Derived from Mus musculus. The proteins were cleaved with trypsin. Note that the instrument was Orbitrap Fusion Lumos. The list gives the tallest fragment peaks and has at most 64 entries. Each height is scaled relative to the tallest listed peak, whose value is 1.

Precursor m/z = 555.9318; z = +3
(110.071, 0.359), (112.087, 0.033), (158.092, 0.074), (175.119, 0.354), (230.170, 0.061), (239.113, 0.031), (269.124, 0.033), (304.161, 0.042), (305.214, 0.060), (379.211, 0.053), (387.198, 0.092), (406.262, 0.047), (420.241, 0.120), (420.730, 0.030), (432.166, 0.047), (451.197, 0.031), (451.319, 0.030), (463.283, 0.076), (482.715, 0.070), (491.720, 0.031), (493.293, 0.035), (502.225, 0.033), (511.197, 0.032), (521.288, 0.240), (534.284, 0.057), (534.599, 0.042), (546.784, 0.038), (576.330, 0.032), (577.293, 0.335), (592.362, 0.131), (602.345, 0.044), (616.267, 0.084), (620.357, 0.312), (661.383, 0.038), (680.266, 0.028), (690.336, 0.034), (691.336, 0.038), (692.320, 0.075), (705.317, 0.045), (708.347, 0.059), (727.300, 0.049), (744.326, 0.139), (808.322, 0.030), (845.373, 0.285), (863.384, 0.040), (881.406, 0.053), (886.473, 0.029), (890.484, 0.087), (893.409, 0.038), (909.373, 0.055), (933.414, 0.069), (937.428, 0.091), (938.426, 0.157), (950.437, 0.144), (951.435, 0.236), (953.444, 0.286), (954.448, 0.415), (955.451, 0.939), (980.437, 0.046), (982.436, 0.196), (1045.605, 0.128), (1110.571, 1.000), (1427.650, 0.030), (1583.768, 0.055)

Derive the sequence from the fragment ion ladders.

Neutral mass 1664.774 Da (precursor m/z 555.9318, 3+).

y series, read from the C-terminus, starting from water plus a proton (19.018):
y1 175.119: +156.101 = R
y2 304.161: +129.042 = E
y3 451.197: +147.036 = M(+15.99)
y5 680.266: +229.069 = a gap consistent with D + N
y6 808.322: +128.056 = Q
y7 909.373: +101.051 = T
How far from the last y ion to MH+? 756.41 = a stretch that the mass alone does not identify

Series: b; read from: N-terminus; start: a proton (1.007):
b1 420.241: +419.234 = D with the terminal +304.21
b2 521.288: +101.047 = T
b3 620.357: +99.069 = V

Between the cleavages of b 620.357 and y 909.373, by the precursor mass: 137.06 = H

From these steps alone: (+304.21)-DTVHTQ[gap 229.069]M(+15.99)ER.

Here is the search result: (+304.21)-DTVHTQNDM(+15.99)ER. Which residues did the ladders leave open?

229.069 Da is ND, whose residues add up to 229.070.
Its calculated mass is 1664.775 Da, and the precursor gives 1664.774.

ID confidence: 99%
Ion assignments: {"immonium H": 110.07, "y1": 175.12, "b3": 620.36, "y7-CH4SO": 845.37, "b2": 521.29, "y8-CH4SO": 982.44, "y6-CH4SO": 744.33, "a3": 592.36, "b1": 420.24, "y3-CH4SO": 387.20, "y5-CH4SO": 616.27, "y1-NH3": 158.09, "tag ion": 305.21, "y7": 909.37, "b4++": 379.21, "b3-H2O": 602.35, "y2": 304.16, "precursor-CH4SO+++": 534.60, "a2": 493.29, "y4-CH4SO": 502.23, "immonium R-NH3": 112.09, "y3": 451.20, "y6": 808.32, "b5-H2O++": 420.73, "y5": 680.27}